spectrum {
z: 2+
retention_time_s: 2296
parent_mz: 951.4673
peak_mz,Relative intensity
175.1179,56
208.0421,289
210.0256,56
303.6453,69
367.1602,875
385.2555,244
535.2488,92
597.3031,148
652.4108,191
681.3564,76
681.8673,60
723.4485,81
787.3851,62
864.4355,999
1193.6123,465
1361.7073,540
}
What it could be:
* SSPGPDPAPEDEAPAVPIR	90%
Modifications: none
Formula: C82H128N22O30
Error: +1.8 ppm
Bonds covered: 8 of 18
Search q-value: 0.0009
Protein's organism: Amycolatopsis mediterranei
Neutral mass: 1900.920 Da
Residues the ladder does not order: P3-G4, P5-D6, P7-A8, P9-E12, P14-V16, P17-I18
What each peak is: {"175.1179": "y1+", "367.1602": "int. PGPD", "385.2555": "y3+", "535.2488": "int. PGPDPA", "597.3031": "y11++", "652.4108": "y6+", "681.3564": "y13++", "723.4485": "y7+", "787.3851": "y15++", "864.4355": "y17++", "1193.6123": "y11+", "1361.7073": "y13+"}

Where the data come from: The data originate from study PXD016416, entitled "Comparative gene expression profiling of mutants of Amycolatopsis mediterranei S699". Sample from Amycolatopsis mediterranei S699. Sample details: material: cells. Peptides were generated by digestion with trypsin. Note that the instrument was Q Exactive.